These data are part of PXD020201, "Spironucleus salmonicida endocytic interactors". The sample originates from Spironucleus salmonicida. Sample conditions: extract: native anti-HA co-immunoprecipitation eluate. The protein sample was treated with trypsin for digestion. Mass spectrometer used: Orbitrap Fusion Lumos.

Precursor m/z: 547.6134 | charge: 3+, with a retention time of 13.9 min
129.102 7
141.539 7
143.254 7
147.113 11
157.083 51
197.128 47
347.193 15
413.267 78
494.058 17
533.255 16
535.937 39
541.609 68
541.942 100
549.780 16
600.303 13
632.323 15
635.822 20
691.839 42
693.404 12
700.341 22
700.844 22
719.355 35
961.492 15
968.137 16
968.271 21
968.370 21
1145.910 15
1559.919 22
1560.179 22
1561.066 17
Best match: QIEATHNKSVADAEK
Match probability: 0.99
From protein: Ribosomal protein L7 (SS50377_17199, V6LF62)
Residues: 52-66
Organism: Spironucleus salmonicida
Residues whose order the peaks leave open: Q1-I2, N7-K8, A11-D12, A13-E14
Peak assignments:
147.113: y(1)
347.193: y(3)
533.255: y(5)
632.323: y(6)
719.355: y(7)
961.492: y(9)
549.780: y(10)(2+)
600.303: y(11)(2+)
635.822: y(12)(2+)
700.341: y(13)(2+)
129.102: y(1)-H2O
541.609: precursor-H2O(3+)
541.942: precursor-H2O(3+) M+1
700.844: y(13)(2+) M+1